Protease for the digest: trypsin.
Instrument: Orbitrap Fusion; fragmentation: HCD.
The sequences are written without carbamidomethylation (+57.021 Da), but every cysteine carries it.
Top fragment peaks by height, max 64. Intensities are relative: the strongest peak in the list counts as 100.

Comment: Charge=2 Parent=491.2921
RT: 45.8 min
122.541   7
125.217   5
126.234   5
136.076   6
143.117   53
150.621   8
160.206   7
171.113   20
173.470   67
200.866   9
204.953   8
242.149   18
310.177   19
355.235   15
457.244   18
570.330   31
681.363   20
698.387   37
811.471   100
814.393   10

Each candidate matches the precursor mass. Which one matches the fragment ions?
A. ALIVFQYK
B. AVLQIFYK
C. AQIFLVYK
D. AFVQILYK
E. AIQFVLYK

(B)
Matched b and y ions stand at 1 for A, 6 for B, 1 for C, 1 for D and 1 for E.

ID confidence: confident, 99%
Interpreted peaks:
y2 310.177
y3 457.244
y4 570.330
y5 698.387
y6 811.471
b2 171.113
y5-NH3 681.363
a2 143.117
internal-LQ 242.149
internal-LQI 355.235
imm. Y 136.076